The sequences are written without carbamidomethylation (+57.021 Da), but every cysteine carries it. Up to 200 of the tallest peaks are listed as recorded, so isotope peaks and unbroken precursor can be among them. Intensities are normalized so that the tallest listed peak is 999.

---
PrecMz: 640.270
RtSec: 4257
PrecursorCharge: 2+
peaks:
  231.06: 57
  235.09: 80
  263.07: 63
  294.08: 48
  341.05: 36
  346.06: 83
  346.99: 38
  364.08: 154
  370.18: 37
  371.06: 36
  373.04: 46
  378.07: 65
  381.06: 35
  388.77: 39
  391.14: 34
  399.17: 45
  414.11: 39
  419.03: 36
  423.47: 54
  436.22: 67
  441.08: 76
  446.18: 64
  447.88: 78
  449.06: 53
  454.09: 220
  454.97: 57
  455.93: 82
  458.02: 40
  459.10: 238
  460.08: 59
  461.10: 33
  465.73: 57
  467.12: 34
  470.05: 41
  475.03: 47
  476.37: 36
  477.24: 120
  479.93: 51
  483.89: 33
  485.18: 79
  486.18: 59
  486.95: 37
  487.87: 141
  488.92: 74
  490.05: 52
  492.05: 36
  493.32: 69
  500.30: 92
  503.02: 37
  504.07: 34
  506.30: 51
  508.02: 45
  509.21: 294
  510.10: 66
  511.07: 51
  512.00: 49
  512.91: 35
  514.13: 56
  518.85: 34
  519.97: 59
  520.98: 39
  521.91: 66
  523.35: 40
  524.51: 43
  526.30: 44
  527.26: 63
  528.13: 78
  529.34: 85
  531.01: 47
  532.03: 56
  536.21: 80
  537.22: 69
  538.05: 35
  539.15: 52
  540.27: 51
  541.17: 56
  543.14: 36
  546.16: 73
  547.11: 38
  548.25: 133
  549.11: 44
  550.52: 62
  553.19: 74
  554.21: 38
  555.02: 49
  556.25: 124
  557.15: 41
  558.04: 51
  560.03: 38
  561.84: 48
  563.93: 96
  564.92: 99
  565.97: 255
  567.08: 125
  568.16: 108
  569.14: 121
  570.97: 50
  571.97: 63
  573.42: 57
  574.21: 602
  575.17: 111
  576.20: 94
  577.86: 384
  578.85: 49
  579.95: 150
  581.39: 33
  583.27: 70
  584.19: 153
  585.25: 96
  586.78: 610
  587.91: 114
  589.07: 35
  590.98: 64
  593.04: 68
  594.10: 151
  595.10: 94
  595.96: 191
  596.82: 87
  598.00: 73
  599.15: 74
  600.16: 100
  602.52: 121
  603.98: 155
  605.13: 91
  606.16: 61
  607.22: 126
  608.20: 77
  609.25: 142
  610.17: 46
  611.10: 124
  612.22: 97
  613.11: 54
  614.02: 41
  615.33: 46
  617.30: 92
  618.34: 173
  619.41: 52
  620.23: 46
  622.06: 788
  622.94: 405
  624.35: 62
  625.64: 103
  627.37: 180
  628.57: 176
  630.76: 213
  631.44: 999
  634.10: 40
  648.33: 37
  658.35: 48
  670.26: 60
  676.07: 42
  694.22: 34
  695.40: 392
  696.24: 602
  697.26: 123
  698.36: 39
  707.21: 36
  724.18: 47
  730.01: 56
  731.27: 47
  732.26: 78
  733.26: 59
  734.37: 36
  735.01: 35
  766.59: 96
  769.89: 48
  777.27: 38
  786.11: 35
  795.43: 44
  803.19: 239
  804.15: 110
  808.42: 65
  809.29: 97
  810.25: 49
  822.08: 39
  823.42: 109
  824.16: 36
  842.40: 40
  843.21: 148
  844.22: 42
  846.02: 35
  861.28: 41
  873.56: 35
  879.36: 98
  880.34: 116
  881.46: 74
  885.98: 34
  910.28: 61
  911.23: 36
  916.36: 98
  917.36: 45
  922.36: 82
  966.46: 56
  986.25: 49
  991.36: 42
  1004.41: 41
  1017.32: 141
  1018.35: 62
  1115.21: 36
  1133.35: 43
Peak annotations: y6 = 803.19 | y7 = 916.36 | y8 = 1017.32 | y8++ = 509.21 | b2 = 263.07 | b3 = 364.08 | b4 = 477.24 | b7 = 823.42 | b9 = 1133.35 | b3-H2O = 346.06 | a2 = 235.09 | b4-H2O or y7++ = 459.10 | precursor-H2O++ = 631.44 | y6 isotope = 804.15 | y7 isotope = 917.36 | y8 isotope = 1018.35
Shortlist:
1. DFTLCADM(+31.99)FK (confidence 0.90)
Modified residues: dioxidation on M8 | Formula: C55H82N12O19S2 | Calculated monoisotopic mass: 1278.5261 Da | Intensity explained: 15% | Backbone bonds with an ion: 5 of 9 | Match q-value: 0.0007 | Order not fixed by the main ion series: D1-F2, C5-D7, M8-F9

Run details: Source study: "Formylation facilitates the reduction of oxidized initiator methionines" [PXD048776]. Organism(s): Escherichia coli. Conditions of this sample: method: C18 nanoLC, Orbitrap Fusion Lumos, positive mode, DDA CID. For digestion, trypsin was used. Ions fragmented via CID. The fragment scans are low resolution (about ±0.5 m/z).